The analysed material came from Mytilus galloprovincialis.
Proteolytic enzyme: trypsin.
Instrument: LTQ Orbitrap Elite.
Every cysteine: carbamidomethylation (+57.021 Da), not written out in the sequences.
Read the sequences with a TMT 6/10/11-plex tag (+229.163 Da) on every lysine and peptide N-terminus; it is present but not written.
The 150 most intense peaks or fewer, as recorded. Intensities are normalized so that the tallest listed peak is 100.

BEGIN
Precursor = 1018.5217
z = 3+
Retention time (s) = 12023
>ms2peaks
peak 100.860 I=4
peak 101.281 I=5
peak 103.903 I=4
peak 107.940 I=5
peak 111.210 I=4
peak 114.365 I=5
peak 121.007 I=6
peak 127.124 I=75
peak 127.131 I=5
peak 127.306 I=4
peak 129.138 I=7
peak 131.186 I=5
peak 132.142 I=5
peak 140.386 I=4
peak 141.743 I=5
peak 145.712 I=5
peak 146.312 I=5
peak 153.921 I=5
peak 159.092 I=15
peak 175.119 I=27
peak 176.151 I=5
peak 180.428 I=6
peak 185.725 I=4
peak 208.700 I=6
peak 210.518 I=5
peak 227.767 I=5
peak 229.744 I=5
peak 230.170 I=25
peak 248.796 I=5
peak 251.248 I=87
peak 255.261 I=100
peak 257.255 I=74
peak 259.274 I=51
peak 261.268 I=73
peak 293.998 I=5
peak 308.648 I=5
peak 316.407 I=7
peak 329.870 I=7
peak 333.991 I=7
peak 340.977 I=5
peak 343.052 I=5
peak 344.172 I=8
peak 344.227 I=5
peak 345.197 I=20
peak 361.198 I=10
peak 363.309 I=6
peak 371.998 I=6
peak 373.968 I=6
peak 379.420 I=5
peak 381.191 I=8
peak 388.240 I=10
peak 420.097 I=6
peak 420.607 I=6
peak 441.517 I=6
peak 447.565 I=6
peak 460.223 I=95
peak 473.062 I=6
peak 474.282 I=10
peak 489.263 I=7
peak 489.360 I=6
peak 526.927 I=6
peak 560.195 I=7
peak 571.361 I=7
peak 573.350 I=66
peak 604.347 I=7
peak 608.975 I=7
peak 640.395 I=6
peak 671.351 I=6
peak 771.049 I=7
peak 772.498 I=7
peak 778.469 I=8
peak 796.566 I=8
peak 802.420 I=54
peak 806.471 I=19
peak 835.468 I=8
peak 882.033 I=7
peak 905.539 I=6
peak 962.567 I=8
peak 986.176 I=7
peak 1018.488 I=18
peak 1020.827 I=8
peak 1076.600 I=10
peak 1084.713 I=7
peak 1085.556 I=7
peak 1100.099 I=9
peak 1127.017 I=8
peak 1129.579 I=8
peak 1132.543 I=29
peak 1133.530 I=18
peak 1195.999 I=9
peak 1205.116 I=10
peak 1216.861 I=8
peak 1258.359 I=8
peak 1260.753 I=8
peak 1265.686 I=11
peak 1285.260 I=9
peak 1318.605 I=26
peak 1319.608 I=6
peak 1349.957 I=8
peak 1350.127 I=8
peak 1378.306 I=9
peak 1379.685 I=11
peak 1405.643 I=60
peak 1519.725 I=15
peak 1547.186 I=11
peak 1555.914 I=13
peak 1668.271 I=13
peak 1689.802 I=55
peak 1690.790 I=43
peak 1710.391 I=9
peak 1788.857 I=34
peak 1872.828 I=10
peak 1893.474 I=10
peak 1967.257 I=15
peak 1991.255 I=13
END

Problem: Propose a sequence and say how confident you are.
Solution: DDPGKFFVGNLSWNTDNDVLWR [0.99]

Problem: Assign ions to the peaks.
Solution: 127.124 -> reporter, 127.131 -> reporter, 129.138 -> reporter, 159.092 -> imm(W), 175.119 -> y1, 230.170 -> cleaved tag, 344.172 -> y2-NH3, 345.197 -> b1, 361.198 -> y2, 460.223 -> b2, 474.282 -> y3, 573.350 -> y4, 671.351 -> y5-NH3, 802.420 -> y6, 806.471 -> internal-PGKFF, 905.539 -> internal-PGKFFV, 1132.543 -> y9, 1265.686 -> b7, 1318.605 -> y10, 1319.608 -> y10+i, 1405.643 -> y11, 1689.802 -> y14, 1788.857 -> y15

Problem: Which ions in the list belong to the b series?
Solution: b1, b2 and b7.

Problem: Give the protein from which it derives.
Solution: RNA-binding protein Musashi (MGAL_10B036119, A0A8B6D2Y9), residues 5 to 26.

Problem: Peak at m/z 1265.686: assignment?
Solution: The ion b7 gives the peak at m/z 1265.686; it corresponds to the first 7 residues (DDPGKFF), charge 1+.

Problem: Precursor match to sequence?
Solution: Calculated m/z: 1018.5222; error: -0.5 ppm.